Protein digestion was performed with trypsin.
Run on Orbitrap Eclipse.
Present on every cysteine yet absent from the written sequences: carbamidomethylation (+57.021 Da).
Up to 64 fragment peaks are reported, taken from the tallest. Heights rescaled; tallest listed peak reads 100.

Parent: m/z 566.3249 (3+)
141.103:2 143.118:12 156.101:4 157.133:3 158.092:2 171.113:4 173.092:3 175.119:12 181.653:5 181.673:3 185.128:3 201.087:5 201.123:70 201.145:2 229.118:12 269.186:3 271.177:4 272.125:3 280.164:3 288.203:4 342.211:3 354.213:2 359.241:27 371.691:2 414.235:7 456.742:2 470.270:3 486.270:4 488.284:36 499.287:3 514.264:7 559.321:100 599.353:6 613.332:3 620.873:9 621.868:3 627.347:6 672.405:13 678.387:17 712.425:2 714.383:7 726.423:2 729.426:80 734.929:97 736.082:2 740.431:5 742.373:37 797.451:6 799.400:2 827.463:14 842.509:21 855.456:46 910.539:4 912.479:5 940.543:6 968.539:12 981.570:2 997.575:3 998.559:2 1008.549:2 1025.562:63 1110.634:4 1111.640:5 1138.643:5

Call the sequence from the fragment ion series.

The precursor m/z of 566.3249 at charge 3+ translates to a neutral mass of 1695.953 Da.

y ladder (C-terminus first), start = water + proton (19.018):
y1 175.119: +156.101 = R
y2 288.203: +113.084 = L/I
y3 359.241: +71.038 = A
y4 488.284: +129.043 = E
y5 559.321: +71.037 = A
y6 672.405: +113.084 = L/I
y7 729.426: +57.021 = G
y8 842.509: +113.083 = L/I
From the last y ion to the intact peptide (MH+): 854.45 = a gap, not read here

For the b series, read from the N-terminus and start from a proton (1.007):
b2 229.118: +228.111 = a gap that may be D + L/I, or E + V, or M + P (this step gives no order)
b? 613.332: +384.214 = a gap, not read here
b? 742.373: +129.041 = E
b? 855.456: +113.083 = L/I
b? 968.539: +113.083 = L/I
b? 1025.562: +57.023 = G
b? 1138.643: +113.081 = L/I

Combined: [228.111][384.214]ELLGLAEALR. These steps give only the mass of each gap. Any L could be I.

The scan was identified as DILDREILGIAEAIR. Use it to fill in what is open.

228.111 Da is DI, whose residues add up to 228.111.
384.214 Da is LDR, whose residues add up to 384.212.
Its calculated mass is 1695.952 Da, and the precursor gives 1695.953.

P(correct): 99%
Ions assigned:
143.118  internal LG-CO
157.133  internal IA-CO
158.092  y1-NH3
171.113  internal LG
173.092  internal AE-CO
175.119  y1
185.128  internal IA
201.087  internal AE
201.123  a2
229.118  b2
271.177  y2-NH3
272.125  internal AEA
280.164  y5²⁺
288.203  y2
342.211  y3-NH3
359.241  y3
371.691  b6²⁺
470.270  y4-H2O
488.284  y4
514.264  internal LDRE
559.321  y5
613.332  b5
620.873  y11²⁺
672.405  y6
678.387  y12²⁺
714.383  a6
729.426  y7
734.929  y13²⁺
742.373  b6
827.463  a7
842.509  y8
855.456  b7
940.543  a8
968.539  b8
997.575  a9
1025.562  b9
1138.643  b10